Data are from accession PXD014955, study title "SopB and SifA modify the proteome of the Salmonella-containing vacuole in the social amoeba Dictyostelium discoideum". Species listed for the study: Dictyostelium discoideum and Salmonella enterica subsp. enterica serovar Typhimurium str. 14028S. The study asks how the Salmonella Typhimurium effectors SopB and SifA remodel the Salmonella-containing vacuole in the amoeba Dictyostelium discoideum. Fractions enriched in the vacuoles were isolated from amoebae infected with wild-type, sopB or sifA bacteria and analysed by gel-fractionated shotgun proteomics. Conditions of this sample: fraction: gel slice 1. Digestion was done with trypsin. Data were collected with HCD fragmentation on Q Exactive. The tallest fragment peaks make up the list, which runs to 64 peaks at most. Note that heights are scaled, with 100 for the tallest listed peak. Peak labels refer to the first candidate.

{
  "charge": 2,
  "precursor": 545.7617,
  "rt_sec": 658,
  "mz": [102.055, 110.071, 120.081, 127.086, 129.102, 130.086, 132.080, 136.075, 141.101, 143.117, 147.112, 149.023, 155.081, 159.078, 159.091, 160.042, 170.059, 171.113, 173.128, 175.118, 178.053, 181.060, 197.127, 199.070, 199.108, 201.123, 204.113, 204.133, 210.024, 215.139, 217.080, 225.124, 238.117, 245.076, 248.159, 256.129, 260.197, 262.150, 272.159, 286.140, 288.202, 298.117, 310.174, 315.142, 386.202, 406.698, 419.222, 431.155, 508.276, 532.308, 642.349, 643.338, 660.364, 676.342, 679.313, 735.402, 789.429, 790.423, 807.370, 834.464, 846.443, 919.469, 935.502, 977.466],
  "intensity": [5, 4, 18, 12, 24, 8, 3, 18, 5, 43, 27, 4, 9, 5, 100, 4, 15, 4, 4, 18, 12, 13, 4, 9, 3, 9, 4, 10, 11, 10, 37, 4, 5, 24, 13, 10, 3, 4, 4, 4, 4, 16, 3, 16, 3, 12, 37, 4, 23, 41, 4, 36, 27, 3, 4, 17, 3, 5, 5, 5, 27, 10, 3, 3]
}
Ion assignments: 102.055 -> immonium E | 129.102 -> y1-H2O+ | 130.086 -> y1-NH3+ | 143.117 -> internal LG-CO | 147.112 -> y1+ | 159.091 -> immonium W | 171.113 -> internal LG | 217.080 -> a2+ | 245.076 -> b2+ | 248.159 -> y2+ | 315.142 -> internal WQ | 386.202 -> internal LGNT | 419.222 -> y4+ | 431.155 -> b3+ | 532.308 -> y5+ | 642.349 -> y6-H2O+ | 643.338 -> y6-NH3+ | 660.364 -> y6+ | 846.443 -> y7+
Leading candidate: DEWQLGNTK
ID confidence: confident, 99%
Other contenders: n/a
Modifications: none; Elemental formula: C47H71N13O17; Calculated monoisotopic mass: 1089.5091 Da; Backbone bonds with an ion: 6 of 8; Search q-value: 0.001; Protein: Myosin-I heavy chain (myoI, Q9U1M8); Residues: 664-672; Taxon: Dictyostelium discoideum; Measured neutral mass: 1089.509 Da; Order not fixed by the main ion series: D1-E2, G6-N7